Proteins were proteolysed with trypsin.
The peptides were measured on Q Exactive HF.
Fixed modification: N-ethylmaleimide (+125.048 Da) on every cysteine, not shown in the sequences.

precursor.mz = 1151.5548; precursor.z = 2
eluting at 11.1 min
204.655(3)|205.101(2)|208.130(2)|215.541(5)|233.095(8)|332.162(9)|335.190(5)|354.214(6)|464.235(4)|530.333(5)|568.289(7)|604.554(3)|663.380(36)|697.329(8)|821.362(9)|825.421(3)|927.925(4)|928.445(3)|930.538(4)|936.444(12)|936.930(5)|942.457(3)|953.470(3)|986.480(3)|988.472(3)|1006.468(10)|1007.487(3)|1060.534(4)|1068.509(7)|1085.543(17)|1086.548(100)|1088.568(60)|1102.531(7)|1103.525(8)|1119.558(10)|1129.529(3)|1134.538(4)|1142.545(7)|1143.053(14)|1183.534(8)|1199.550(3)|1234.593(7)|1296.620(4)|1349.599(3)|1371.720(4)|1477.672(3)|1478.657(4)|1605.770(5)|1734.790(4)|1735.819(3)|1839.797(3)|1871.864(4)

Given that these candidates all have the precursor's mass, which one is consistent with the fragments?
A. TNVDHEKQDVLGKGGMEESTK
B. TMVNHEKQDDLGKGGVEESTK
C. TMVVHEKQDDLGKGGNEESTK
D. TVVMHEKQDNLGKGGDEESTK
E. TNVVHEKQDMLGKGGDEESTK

The answer is C, TMVVHEKQDDLGKGGNEESTK.

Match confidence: very high, 99%
Peak assignments: y3 335.190; y4 464.235; y8 821.362; y10 1006.468; y11 1119.558; y12 1234.593; y13 1349.599; y14 1477.672; y15 1605.770; y16 1734.790; y17 1871.864; y17²⁺ 936.444; b2 233.095; b3 332.162; b5 568.289; b6 697.329; b7 825.421; b8 953.470; b9 1068.509; b10 1183.534; b11 1296.620; y10-H2O 988.472; y11-NH3 1102.531; y17-NH3²⁺ 927.925; a2 205.101; precursor-H2O²⁺ 1142.545; precursor-NH3²⁺ 1143.053; y11-NH3 isotope 1103.525